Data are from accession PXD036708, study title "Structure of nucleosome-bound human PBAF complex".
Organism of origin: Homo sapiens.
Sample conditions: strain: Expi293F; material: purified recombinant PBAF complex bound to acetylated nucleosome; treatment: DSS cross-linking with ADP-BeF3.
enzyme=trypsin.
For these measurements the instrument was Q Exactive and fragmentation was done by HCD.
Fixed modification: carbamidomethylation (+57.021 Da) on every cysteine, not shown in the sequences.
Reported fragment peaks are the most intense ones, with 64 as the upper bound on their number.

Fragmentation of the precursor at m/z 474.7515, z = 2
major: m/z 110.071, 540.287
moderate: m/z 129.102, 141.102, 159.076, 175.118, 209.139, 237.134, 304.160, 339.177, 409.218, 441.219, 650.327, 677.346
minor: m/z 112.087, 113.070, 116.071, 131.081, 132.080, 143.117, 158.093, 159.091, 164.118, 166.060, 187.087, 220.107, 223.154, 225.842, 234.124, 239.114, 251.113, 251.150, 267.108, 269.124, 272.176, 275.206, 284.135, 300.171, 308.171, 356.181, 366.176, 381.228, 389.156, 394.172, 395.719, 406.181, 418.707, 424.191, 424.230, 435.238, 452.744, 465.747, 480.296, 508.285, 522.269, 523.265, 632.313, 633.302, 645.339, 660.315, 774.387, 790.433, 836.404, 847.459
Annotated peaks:
- immonium H, 110.071
- y4, 540.287
- y3, 441.219
- y5 2+, 339.177
- y1, 175.118
- y5, 677.346
- int(HV), 237.134
- int(HV-CO), 209.139
- b4, 409.218
- b2, 159.076
- y2, 304.160
- p-H2O 2+, 465.747
- y6 2+, 395.719
- int(HE), 267.108
- b5, 508.285
- a2, 131.081
- y3-NH3, 424.191
- int(LH), 251.150
- y4-NH3, 523.265
- int(GLH), 308.171
- y7 2+, 424.230
- int(VHE), 366.176
- immonium R-NH3, 112.087
- y6, 790.433
- b7, 774.387
- y1-NH3, 158.093
- int(HE-CO), 239.114
- int(LH-CO), 223.154
- y5-NH3, 660.315
- b6, 645.339
- y7, 847.459
Candidates:
  TGLHVHER (prob. 99%)
Modified residues: none; Calculated mass: 947.4937 Da; Precursor mass error: -5.5 ppm; Bonds covered: 7 of 7; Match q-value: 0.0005; Protein's organism: Homo sapiens; Neutral mass: 947.488 Da; Order not shown by the fragments: none